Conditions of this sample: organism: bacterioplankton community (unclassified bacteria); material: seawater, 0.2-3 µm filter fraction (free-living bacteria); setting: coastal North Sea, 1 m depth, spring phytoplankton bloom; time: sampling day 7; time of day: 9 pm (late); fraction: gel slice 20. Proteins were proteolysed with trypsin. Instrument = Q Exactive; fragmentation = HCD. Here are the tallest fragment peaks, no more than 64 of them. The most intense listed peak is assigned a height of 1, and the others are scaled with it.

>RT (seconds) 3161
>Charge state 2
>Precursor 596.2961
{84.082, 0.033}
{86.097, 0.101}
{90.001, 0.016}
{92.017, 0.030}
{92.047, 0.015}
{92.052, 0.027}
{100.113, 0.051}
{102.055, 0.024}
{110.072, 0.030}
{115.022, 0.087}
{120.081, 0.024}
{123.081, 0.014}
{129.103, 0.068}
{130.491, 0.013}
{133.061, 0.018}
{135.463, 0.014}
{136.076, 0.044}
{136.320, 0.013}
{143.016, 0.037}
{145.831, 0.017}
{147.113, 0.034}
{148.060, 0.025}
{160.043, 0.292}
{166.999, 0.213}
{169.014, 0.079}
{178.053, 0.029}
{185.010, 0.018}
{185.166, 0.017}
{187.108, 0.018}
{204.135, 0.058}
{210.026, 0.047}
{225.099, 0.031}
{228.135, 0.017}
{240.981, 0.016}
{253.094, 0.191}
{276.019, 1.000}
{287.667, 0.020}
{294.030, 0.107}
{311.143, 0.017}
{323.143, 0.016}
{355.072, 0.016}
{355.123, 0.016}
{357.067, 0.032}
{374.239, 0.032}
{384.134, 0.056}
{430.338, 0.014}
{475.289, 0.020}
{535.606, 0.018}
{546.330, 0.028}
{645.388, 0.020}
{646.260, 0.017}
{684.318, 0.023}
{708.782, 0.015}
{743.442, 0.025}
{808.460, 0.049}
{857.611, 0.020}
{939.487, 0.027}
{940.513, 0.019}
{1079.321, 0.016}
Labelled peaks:
84.082: imm K-17
86.097: imm L/I
110.072: imm H
129.103: y1-18
136.076: imm Y
147.113: y1
187.108: y2-17
204.135: y2
225.099: a2
228.135: internal GLG
253.094: b2
374.239: y4
384.134: b3
475.289: y5
546.330: y6
645.388: y7
646.260: b5
808.460: y8
939.487: y9
Peptide call: DHMYVATGLGK
Probability: 99%
PTMs: none | Chemical formula: C52H82N14O16S | Precursor error: +1.9 ppm | Intensity explained: 26% | Cleavages seen: 8 of 10 | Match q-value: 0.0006 | Measured neutral mass: 1190.578 Da